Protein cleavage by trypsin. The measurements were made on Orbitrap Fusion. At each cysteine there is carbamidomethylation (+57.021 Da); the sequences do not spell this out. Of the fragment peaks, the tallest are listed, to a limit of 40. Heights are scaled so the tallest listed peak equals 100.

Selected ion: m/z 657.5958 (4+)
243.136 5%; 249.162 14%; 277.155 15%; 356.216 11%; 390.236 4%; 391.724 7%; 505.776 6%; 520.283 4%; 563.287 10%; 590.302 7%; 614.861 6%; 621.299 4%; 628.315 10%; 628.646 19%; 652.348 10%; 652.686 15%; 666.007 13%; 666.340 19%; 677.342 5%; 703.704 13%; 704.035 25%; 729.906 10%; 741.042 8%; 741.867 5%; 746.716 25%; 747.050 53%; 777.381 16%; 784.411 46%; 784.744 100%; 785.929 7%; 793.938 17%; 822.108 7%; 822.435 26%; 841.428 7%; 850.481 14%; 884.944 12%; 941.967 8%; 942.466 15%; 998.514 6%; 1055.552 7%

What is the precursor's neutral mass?
That works out to 2626.354 Da: (m/z − 1.00728) × 4.

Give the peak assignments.
a2 = 249.162, b2 = 277.155, internal LIE = 356.216, b3 = 390.236, y6^2 = 391.724, y8^2 = 505.776, y9^2 = 563.287, y15^3 = 590.302, y16^3 = 628.315, y16^3 isotope = 628.646, y17^3 = 666.007, y17^3 isotope = 666.340, y11^2 = 677.342, y18^3 = 703.704, y18^3 isotope = 704.035, y12^2 = 741.867, y19^3 = 746.716, y19^3 isotope = 747.050, y13^2 = 777.381, y20^3 = 784.411, y20^3 isotope = 784.744, y21^3 = 822.108, y14^2 = 841.428, y15^2 = 884.944, y16^2 = 941.967, y16^2 isotope = 942.466, y17^2 = 998.514

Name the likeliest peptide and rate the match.
YLIELINSKAEIDDIDHLSNRR
How sure: firm

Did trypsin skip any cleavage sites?
The sequence shows 2: after K9 and R21.